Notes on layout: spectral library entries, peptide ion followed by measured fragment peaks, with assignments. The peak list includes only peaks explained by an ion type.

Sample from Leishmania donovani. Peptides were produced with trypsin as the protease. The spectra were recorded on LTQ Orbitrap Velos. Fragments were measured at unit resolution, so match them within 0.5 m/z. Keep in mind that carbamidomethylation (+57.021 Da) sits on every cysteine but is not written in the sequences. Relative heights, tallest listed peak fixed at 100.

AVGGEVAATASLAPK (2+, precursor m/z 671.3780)
Masse 285.2 Int. 6 <b4>, Masse 315.2 Int. 20 <y3>, Masse 386.2 Int. 7 <a5>, Masse 396.3 Int. 19 <b5-H2O>, Masse 414.2 Int. 15 <b5>, Masse 428.3 Int. 7 <y4>, Masse 485.3 Int. 18 <a6>, Masse 495.4 Int. 15 <b6-H2O>,
Masse 513.3 Int. 37 <b6>, Masse 515.4 Int. 29 <y5>, Masse 568.5 Int. 4 <y6-H2O>, Masse 584.3 Int. 27 <b7>, Masse 586.4 Int. 40 <y6>, Masse 637.4 Int. 16 <b8-H2O>, Masse 687.5 Int. 36 <y7>, Masse 738.4 Int. 12 <b9-H2O>,
Masse 740.4 Int. 7 <y8-H2O>, Masse 756.4 Int. 6 <b9>, Masse 758.5 Int. 53 <y8>, Masse 809.4 Int. 12 <b10-H2O>, Masse 811.5 Int. 8 <y9-H2O>, Masse 827.5 Int. 16 <b10>, Masse 829.5 Int. 100 <y9>, Masse 896.5 Int. 7 <b11-H2O>,
Masse 928.5 Int. 47 <y10>, Masse 1009.6 Int. 15 <b12-H2O>, Masse 1027.7 Int. 13 <b12>, Masse 1057.8 Int. 5 <y11>, Masse 1080.6 Int. 18 <b13-H2O>, Masse 1098.5 Int. 16 <b13>, Masse 1171.7 Int. 19 <y13>
Confidence: very high